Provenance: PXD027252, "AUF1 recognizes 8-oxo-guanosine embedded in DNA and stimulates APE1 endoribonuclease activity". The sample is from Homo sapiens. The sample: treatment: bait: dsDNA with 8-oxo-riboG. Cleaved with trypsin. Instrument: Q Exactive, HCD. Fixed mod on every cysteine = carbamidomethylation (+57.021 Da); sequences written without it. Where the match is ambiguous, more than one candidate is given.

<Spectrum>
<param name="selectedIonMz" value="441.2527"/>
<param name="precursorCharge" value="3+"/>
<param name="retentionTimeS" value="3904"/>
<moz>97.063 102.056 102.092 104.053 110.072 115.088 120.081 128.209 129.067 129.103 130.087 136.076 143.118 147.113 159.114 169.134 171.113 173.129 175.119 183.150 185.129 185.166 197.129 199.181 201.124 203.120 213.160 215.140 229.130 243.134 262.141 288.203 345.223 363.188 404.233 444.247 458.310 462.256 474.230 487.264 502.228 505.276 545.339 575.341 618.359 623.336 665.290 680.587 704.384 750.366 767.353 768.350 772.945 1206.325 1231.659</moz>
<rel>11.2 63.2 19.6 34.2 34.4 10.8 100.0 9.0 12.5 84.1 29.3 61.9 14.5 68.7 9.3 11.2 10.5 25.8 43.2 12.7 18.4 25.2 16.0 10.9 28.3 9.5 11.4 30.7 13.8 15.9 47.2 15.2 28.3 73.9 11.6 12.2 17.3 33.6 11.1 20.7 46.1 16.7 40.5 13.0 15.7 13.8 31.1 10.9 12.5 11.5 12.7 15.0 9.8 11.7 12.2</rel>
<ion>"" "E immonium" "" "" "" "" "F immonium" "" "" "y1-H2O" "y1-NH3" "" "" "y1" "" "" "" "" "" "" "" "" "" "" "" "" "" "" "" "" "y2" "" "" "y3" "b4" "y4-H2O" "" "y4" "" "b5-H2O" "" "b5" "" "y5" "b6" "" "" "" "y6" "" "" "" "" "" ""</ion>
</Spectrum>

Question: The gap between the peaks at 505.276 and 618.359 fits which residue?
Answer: The gap equals 113.083 and corresponds to leucine or isoleucine (L/I), which has a residue mass of 113.084.

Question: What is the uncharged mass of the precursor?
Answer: Neutral mass: 1320.736 Da; formula: (m/z − 1.00728) × 3.

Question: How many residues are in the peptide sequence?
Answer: 12 residues.

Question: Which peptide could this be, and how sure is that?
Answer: KFGATLEIVTDK - 0.99

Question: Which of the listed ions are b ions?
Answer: b4, b5 and b6.